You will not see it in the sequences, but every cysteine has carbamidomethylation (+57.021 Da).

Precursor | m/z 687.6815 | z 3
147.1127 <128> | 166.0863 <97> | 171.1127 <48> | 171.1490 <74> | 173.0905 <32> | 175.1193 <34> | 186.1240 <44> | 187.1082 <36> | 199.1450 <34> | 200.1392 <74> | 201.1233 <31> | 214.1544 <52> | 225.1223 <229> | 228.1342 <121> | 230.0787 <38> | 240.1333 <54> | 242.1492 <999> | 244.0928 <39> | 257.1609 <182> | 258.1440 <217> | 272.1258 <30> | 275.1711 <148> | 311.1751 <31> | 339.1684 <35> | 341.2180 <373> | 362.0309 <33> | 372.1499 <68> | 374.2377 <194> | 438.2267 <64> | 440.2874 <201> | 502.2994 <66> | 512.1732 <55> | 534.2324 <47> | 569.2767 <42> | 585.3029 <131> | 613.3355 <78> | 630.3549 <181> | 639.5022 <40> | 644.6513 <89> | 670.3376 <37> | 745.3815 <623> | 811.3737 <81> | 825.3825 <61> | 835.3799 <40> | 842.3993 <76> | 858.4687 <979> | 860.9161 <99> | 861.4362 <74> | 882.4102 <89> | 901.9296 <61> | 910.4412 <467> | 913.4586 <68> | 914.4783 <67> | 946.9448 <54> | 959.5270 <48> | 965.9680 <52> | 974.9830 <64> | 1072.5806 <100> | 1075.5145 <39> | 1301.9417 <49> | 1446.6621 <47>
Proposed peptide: IQVVNDNGQNVLDQQVQK and a sodium ion in place of a proton (+21.982 Da), position not fixed by the fragments
Confidence in the match: 0.90
Precursor neutral mass: 2060.023 Da
Peaks accounted for:
m/z 242.1492: b2
m/z 858.4687: y7
m/z 745.3815: y6
m/z 910.4412: y16^2
m/z 341.2180: b3
m/z 225.1223: b2-NH3
m/z 258.1440: y2-NH3
m/z 440.2874: b4
m/z 374.2377: y3
m/z 257.1609: y2-H2O
m/z 630.3549: y5
m/z 275.1711: y2
m/z 147.1127: y1
m/z 228.1342: internal-QV
m/z 860.9161: y15^2
m/z 811.3737: y14^2
m/z 613.3355: y5-NH3
m/z 171.1490: internal-VV-CO
m/z 200.1392: internal-QV-CO
m/z 372.1499: internal-DQQ
m/z 502.2994: y4
m/z 901.9296: y16-NH3^2
m/z 965.9680: y17-NH3^2
m/z 214.1544: a2
m/z 244.0928: internal-DQ
m/z 199.1450: internal-VV

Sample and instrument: Taxonomy: Arabidopsis thaliana. Experimental condition: material: seedlings; time: 14 days; extract: anti-GFP co-immunoprecipitate. Proteolysis was carried out with trypsin. The data come from Q Exactive. Processing: isotope clusters collapsed and converted to charge 1; other peaks left as measured.